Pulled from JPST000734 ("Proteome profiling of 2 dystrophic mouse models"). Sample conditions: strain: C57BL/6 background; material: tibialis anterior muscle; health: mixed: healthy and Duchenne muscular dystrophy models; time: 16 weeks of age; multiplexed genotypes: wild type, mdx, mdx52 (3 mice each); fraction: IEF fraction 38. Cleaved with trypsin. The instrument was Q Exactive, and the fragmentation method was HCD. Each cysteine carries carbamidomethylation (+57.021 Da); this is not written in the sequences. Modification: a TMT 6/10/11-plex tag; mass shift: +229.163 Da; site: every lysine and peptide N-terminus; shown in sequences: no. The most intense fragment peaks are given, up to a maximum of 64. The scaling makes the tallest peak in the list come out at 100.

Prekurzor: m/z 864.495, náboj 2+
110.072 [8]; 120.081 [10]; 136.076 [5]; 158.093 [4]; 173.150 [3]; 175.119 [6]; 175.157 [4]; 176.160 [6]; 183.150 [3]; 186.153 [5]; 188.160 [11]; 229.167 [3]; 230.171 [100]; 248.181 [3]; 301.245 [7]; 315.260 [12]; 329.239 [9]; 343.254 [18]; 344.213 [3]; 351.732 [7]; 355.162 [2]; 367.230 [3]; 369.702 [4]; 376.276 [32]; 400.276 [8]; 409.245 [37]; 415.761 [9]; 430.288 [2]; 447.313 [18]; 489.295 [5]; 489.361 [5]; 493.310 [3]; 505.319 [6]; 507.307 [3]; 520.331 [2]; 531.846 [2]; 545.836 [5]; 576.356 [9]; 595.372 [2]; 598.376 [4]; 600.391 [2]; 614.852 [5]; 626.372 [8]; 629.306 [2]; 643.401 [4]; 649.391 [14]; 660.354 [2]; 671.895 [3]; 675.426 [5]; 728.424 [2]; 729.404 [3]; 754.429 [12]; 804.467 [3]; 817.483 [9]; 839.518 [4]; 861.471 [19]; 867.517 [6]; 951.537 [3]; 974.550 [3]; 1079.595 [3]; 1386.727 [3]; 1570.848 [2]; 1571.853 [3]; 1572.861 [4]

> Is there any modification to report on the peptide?
Modifications to report: none.

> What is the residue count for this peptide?
The peptide is 11 residues long.

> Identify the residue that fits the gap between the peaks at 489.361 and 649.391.
A gap of 160.030 fits cysteine (C) with carbamidomethylation, residue mass 160.031.

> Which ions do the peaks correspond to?
376.276: y1 +K, 489.361: y2 +L, 649.391: y3 +C, 861.471: y5 +PD, 974.550: y6 +L, 343.254: b1 +L, 400.276: b2 +G, 626.372: b4 +PE, 754.429: b5 +Q, 867.517: b6 +L, 1079.595: b8 +PD, 315.260: a1, 598.376: a4, 839.518: a6, 355.162: int PEQ, 230.171: intact tag

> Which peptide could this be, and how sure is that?
LGPEQLPDCLK
Match confidence: 0.99
Runners-up: none

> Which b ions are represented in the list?
b1, b2, b4, b5, b6 and b8.

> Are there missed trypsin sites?
Missed sites: 0.

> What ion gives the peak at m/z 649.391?
The m/z 649.391 peak is y3, meaning the last 3 residues (CLK), charge 1+.